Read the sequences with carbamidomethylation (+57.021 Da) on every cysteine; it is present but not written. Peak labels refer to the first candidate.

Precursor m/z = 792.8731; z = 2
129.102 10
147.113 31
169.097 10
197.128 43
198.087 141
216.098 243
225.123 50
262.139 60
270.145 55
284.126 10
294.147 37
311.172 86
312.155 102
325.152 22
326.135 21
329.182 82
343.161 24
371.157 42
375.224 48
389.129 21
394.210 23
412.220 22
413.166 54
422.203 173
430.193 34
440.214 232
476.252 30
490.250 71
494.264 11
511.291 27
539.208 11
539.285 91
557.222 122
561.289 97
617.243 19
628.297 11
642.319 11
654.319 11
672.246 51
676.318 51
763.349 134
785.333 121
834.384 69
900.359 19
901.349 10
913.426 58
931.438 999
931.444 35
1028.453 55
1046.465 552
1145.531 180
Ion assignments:
ion	m/z
y1 +K	147.113
y2 +D	262.139
y3 +L	375.224
y4 +D	490.250
y5 +A	561.289
y6 +D	676.318
y7 +S	763.349
y8 +A	834.384
y9 +P	931.438
y10 +D	1046.465
y11 +V	1145.531
b2 +[Gln->pyro-Glu]-QL	225.123
b3 +S	312.155
b4 +Q	440.214
b5 +V	539.285
y1-H2O	129.102
y9-H2O	913.426
y10-H2O	1028.453
y12-H2O++	628.297
b3-H2O	294.147
b4-H2O	422.203
a2	197.128
a4	412.220
a5	511.291
internal-PA	169.097
internal-SQ-H2O	198.087
internal-SQ	216.098
internal-DPA	284.126
internal-LSQ-H2O	311.172
internal-LSQ	329.182
internal-QVD	343.161
internal-DPAS	371.157
internal-SDAD	389.129
internal-SQVD	430.193
internal-PASDAD	557.222
Candidates, best first: {"[Gln->pyro-Glu]-QLSQVDPASDADLDK": "99%"}
Chemical formula: C66H105N17O28 | Precursor mass error: +0.1 ppm | Matched intensity: 89% | Cleavages seen: 13 of 14 | Precursor neutral mass: 1583.732 Da | Order not shown by the fragments: Q1-L2

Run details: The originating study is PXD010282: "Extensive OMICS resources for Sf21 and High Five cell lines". Organisms in this study: Spodoptera frugiperda and Trichoplusia ni. Sample details: strain: High Five; material: cells; extract: tryptic peptides, high pH reversed-phase prefractionated; method: MaxQuant Andromeda peak list, HCD FTMS. Enzymatic digestion was performed using trypsin. Processing: isotope clusters collapsed and converted to charge 1; other peaks left as measured.